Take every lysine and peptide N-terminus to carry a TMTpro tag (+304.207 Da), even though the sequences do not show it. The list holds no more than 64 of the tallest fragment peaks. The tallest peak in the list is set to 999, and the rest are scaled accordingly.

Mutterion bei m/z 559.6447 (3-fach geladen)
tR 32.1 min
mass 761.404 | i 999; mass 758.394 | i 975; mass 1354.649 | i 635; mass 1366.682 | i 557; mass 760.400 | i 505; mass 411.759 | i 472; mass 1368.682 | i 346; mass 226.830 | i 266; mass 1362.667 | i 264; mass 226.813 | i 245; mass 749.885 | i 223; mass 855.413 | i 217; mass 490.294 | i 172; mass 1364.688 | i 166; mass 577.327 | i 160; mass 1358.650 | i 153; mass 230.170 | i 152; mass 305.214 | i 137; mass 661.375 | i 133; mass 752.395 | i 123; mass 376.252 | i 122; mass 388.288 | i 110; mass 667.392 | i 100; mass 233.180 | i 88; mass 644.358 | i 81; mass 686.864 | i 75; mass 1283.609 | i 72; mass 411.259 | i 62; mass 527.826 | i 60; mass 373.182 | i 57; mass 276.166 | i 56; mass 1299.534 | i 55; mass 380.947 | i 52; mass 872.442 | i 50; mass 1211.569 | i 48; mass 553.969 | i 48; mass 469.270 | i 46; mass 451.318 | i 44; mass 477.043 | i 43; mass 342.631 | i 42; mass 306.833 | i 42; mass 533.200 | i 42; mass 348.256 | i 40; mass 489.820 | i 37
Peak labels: y2 (276.166); tag ion (305.214); a1 (348.256); y3-NH3 (373.182); b1 (376.252); y4 2+ (411.759); y5 2+ (469.270); b2 (490.294); precursor-NH3 3+ (553.969); b3 (577.327); b6 2+ (644.358); b5 (855.413)
Assignment: ANSYDKNTR (0.99)
Molecular formula: C59[13C]14H119N17[15N]4O23
Precursor mass error: -1.0 ppm
Share of listed intensity explained: 19%
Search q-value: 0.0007
Protein: Uncharacterized protein (Bd0086, Q6MRJ3)
Order not fixed by the main ion series: T8-R9

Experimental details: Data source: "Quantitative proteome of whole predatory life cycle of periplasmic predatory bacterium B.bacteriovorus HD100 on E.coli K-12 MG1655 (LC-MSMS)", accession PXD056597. Source organism: Bdellovibrio bacteriovorus HD100. The sample: strain: HD100 and K-12 MG1655; material: cell pellet; genotype: wild type; medium: Ca/HEPES buffer. Protease used: trypsin. Run on Orbitrap Fusion Lumos.